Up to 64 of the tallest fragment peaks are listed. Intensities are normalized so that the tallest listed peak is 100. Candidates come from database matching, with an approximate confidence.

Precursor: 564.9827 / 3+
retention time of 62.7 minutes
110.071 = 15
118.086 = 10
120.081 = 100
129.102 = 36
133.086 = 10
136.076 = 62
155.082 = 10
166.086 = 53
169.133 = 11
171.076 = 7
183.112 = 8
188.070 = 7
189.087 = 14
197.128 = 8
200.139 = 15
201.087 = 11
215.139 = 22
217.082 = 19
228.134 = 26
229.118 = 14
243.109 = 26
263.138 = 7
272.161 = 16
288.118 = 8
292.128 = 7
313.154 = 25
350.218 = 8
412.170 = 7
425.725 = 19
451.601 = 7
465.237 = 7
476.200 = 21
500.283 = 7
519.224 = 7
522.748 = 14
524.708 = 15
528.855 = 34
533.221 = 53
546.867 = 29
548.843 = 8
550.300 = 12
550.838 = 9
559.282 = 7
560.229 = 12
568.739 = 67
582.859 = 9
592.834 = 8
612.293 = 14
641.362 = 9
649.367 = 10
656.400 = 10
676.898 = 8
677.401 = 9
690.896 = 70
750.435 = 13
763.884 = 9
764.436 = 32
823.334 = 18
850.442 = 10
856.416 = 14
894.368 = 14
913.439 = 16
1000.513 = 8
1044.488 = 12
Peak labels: 166.09 [y1], 313.15 [y2], 217.08 [b2], 288.12 [b3], 592.83 [b11++], 641.36 [b12++], 690.90 [b13++], 764.44 [b14++], 189.09 [a2], 120.08 [immonium F]
Putative peptide: SEAEKAKQKIAPVFF (0.90)
Mods: none
Precursor error: +1.0 ppm
Matched intensity: 29%
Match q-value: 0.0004
Protein: 3-hydroxyisobutyryl-CoA hydrolase, mitochondrial (HIBCH, Q6NVY1)
Position in protein: 104-118
Organism: Homo sapiens
Observed mass: 1691.926 Da

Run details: The sample was sourced from Homo sapiens. Recorded for this sample: extract: HLA-I bound peptides (immunoprecipitation). The peptides were measured without protease digestion. Mass spectrometer Orbitrap Fusion Lumos, fragmentation HCD.